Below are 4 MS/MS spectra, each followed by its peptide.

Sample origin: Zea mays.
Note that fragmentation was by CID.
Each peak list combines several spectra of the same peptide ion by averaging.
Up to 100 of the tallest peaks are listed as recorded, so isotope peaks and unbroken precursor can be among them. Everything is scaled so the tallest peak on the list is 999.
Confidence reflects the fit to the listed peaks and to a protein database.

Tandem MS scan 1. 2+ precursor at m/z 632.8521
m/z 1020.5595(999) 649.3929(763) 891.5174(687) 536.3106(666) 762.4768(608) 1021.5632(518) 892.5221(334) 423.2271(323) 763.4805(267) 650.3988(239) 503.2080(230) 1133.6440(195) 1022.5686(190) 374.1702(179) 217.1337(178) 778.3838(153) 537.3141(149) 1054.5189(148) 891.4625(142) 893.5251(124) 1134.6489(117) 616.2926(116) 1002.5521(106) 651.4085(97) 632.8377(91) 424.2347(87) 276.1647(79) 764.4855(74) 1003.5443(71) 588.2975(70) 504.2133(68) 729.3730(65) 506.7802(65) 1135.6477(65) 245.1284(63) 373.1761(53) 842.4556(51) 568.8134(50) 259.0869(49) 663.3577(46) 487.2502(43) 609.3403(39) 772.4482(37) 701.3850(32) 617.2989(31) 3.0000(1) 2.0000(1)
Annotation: 276.1647 is y2 +TR, 423.2271 is y3 +F, 536.3106 is y4 +I, 649.3929 is y5 +L, 762.4768 is y6 +L, 891.5174 is y7 +E, 1020.5595 is y8 +E, 1133.6440 is y9 +L, 245.1284 is b2 +ML, 374.1702 is b3 +E, 503.2080 is b4 +E, 616.2926 is b5 +L, 729.3730 is b6 +L, 842.4556 is b7 +I, 1002.5521 is y8-H2O, 217.1337 is a2, 588.2975 is a5, 701.3850 is a6, 632.8377 is parent++, 259.0869 is internal EE, 424.2347 is y3 13C, 504.2133 is b4 13C, 537.3141 is y4 13C, 617.2989 is b5 13C, 650.3988 is y5 13C, 651.4085 is y5 13C2, 763.4805 is y6 13C, 764.4855 is y6 13C2, 892.5221 is y7 13C, 893.5251 is y7 13C2, 1003.5443 is y8-H2O 13C, 1021.5632 is y8 13C, 1022.5686 is y8 13C2, 1134.6489 is y9 13C, 1135.6477 is y9 13C2
Candidate peptides: {"MLEELLIFTR": "99%"}
Modifications: none
Bonds covered: 8 of 9
Order not shown by the fragments: T9-R10

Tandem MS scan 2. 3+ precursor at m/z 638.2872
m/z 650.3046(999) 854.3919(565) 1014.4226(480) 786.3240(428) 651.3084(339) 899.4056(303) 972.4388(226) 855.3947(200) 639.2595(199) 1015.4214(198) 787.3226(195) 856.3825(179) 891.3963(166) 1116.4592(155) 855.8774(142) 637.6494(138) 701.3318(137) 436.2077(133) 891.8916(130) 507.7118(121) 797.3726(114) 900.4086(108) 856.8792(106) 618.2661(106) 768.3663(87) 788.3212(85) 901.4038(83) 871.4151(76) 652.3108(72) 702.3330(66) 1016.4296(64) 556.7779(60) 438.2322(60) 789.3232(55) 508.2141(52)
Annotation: 438.2322 is y3 +QYK, 650.3046 is y5 +PD, 797.3726 is y6 +F, 854.3919 is y7 +G, 1014.4226 is y8 +C[+57.0215], 507.7118 is y8++, 855.8774 is y14++, 891.3963 is y15++ +A, 786.3240 is b7, 899.4056 is b8 +I, 1116.4592 is b10 +C[+57.0215]G, 871.4151 is a8, 508.2141 is y8++ 13C, 651.3084 is y5 13C, 652.3108 is y5 13C2, 787.3226 is b7 13C, 788.3212 is b7 13C2, 789.3232 is b7 13C3, 855.3947 is y7 13C, 856.3825 is y14++ 13C, 856.8792 is y14++ 13C2, 891.8916 is y15++ 13C, 900.4086 is b8 13C, 901.4038 is b8 13C2, 1015.4214 is y8 13C, 1016.4296 is y8 13C2
Candidate peptides: {"MANAHNFIC[+57.0215]GFPDQYK": "99%"}
Modifications: carbamidomethylation on C9
Bonds covered: 8 of 15
Order not shown by the fragments: N3-F7, P12-D13, Q14-K16

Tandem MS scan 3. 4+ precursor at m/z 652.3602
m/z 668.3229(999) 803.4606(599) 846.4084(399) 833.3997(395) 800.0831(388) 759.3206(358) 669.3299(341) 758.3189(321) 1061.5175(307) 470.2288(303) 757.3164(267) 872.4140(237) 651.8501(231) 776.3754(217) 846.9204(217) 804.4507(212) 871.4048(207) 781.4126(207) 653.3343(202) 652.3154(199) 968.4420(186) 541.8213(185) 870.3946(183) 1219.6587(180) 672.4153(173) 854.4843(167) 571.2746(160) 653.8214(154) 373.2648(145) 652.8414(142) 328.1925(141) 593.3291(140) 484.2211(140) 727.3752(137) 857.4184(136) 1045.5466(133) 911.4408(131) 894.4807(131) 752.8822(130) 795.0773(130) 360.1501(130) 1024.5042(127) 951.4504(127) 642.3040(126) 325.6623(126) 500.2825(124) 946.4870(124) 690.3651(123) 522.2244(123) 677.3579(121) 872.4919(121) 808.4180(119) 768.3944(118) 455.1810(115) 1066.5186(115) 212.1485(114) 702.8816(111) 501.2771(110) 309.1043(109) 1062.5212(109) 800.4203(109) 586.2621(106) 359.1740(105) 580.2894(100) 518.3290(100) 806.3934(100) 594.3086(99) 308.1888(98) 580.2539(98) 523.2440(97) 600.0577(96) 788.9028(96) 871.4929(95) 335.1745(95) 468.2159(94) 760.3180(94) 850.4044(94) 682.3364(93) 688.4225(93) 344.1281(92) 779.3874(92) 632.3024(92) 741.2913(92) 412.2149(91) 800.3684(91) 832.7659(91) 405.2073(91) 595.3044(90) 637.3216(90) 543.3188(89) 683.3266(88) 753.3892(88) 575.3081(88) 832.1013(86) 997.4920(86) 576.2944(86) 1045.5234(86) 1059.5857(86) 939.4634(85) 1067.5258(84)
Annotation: 470.2288 is y4, 571.2746 is y5 +T, 668.3229 is y6 +P, 781.4126 is y7 +L, 894.4807 is y8 +L, 1219.6587 is y11 +PEV, 702.8816 is y13++ +GK, 788.9028 is y15++ +GD, 308.1888 is b3 +LPP, 518.3290 is b5 +PL, 688.4225 is b7 +VA, 803.4606 is b8 +D, 325.6623 is y6-H2O++, 951.4504 is y18-NH3++, 412.2149 is internal GKPE, 522.2244 is internal PTHDA, 669.3299 is y6 13C, 804.4507 is b8 13C
Candidate peptides: {"LPPPLVADLNGDGKPEVLLPTHDAK": "99%"}
Modifications: none
Bonds covered: 12 of 24
Order not shown by the fragments: L1-P3, P4-L5, V6-A7, L9-N10, G11-D12, G13-K14, P15-V17, H22-K25

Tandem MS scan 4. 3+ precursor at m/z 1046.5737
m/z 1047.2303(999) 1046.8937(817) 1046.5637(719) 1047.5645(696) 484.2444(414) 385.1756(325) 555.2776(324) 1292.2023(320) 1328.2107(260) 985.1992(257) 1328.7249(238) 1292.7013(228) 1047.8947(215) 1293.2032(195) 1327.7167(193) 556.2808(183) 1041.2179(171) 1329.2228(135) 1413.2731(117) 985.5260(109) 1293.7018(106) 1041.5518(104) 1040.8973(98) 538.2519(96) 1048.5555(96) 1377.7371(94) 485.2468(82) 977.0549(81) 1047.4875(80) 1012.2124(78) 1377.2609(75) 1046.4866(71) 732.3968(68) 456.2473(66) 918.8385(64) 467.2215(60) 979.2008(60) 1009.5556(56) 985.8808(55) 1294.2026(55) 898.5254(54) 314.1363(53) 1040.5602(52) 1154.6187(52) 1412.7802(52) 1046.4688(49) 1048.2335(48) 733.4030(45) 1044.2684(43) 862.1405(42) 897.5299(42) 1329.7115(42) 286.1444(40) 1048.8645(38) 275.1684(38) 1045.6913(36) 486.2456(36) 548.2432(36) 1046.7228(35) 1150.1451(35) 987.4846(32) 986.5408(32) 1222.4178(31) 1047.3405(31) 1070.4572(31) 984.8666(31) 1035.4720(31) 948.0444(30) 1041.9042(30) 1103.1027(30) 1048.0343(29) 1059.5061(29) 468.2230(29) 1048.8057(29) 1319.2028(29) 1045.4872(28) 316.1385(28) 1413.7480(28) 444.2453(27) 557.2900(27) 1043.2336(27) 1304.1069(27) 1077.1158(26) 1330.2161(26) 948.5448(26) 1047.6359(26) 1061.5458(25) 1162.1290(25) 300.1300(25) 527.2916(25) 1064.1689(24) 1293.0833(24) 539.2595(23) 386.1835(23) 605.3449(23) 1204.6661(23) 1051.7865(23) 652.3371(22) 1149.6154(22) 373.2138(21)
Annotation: 732.3968 is y8, 897.5299 is y18++, 948.0444 is y19++ +T, 1040.5602 is y21++ +QG, 1149.6154 is y23++ +FA, 1292.2023 is y26++ +PTS, 1327.7167 is y27++ +A, 1377.2609 is y28++ +V, 1412.7802 is y29++ +A, 984.8666 is y30+++ +Q, 314.1363 is b3 +NAQ, 385.1756 is b4 +A, 484.2444 is b5 +V, 555.2776 is b6 +A, 652.3371 is b7 +P, 987.4846 is b10 +TSF, 1319.2028 is y27-NH3++, 467.2215 is b5-NH3, 538.2519 is b6-NH3, 286.1444 is a3, 456.2473 is a5, 527.2916 is a6, 1046.5637 is parent+++, 386.1835 is b4 13C, 468.2230 is b5-NH3 13C, 485.2468 is b5 13C, 486.2456 is b5 13C2, 539.2595 is b6-NH3 13C, 556.2808 is b6 13C, 557.2900 is b6 13C2, 733.4030 is y8 13C, 948.5448 is y19++ 13C, 1046.8937 is parent+++ 13C, 1047.2303 is parent+++ 13C2, 1047.5645 is parent+++ 13C3, 1292.7013 is y26++ 13C, 1293.2032 is y26++ 13C2, 1293.7018 is y26++ 13C3, 1328.2107 is y27++ 13C, 1328.7249 is y27++ 13C2, 1329.2228 is y27++ 13C3, 1413.2731 is y29++ 13C
Candidate peptides: {"NAQAVAPTSFAQGTPVRPTSILVVGATGTLGR": "99%"}
Modifications: none
Bonds covered: 12 of 31
Order not shown by the fragments: N1-A2, T8-S9, Q12-G13, P15-V24, G25-R32